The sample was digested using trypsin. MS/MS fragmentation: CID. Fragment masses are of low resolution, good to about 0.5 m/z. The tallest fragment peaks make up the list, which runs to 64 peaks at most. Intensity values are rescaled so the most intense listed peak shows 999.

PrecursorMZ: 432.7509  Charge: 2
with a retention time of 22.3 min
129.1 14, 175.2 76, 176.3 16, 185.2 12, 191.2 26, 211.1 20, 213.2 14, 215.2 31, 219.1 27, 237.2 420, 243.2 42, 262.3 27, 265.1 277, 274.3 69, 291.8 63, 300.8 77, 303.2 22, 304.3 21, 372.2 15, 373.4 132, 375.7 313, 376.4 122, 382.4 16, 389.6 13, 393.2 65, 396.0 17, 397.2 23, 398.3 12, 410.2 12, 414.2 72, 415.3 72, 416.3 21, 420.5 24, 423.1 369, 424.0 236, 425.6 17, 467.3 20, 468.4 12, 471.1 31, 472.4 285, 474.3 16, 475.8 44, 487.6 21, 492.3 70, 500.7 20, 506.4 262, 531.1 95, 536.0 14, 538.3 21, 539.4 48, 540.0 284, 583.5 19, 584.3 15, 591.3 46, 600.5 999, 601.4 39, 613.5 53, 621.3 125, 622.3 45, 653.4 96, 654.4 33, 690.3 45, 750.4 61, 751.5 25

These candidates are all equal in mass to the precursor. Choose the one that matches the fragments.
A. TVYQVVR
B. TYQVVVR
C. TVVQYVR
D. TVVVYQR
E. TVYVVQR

Candidate B, TYQVVVR. The counts of b and y ions that match are 7 for A, 13 for B, 5 for C, 4 for D and 4 for E.

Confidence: 0.99
Peak labels: 175.2 is y1, 274.3 is y2, 373.4 is y3, 472.4 is y4, 600.5 is y5, 300.8 is y5²⁺, 265.1 is b2, 393.2 is b3, 492.3 is b4, 237.2 is a2, 601.4 is y5 iso1